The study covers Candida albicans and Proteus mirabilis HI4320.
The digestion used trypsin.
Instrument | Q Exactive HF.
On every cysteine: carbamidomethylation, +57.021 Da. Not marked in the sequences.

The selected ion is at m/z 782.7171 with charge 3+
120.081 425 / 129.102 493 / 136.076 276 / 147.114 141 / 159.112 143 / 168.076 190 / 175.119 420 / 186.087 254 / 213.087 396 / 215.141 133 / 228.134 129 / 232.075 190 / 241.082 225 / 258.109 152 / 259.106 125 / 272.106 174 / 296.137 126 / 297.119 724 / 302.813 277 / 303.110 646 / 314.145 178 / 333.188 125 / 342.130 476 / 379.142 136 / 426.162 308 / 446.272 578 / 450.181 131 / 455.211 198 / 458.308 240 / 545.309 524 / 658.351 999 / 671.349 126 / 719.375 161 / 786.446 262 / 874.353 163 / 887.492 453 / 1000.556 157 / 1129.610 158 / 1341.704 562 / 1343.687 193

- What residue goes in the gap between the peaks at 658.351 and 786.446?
  The residue mass of lysine (K) is 128.095, which matches the gap of 128.095.

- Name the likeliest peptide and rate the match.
  * QGQEFCAALPDEITKPDISAR - very strong

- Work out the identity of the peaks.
  658.351 (y6), 297.119 (b3-17), 303.110 (CAA internal), 446.272 (y4), 1341.704 (y12), 342.130 (PDE internal), 887.492 (y8), 120.081 (immonium F), 175.119 (y1), 213.087 (PD internal), 426.162 (b4-17), 786.446 (y7), 186.087 (b2), 455.211 (LPDE internal), 168.076 (b2-18), 232.075 (CA internal), 314.145 (b3), 874.353 (b8-18), 1129.610 (y10), 258.109 (QE internal), 379.142 (FCA internal), 215.141 (IT internal), 450.181 (FCAA internal), 296.137 (b3-18), 671.349 (y12^2), 333.188 (y3)

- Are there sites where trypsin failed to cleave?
  No site was missed.

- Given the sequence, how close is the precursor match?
  The calculated value is m/z 782.7180, and the resulting error is -1.1 ppm.

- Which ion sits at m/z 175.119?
  The ion observed at m/z 175.119 is y1. It represents the last residue (R), charge 1+.

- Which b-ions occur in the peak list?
  b2 and b3.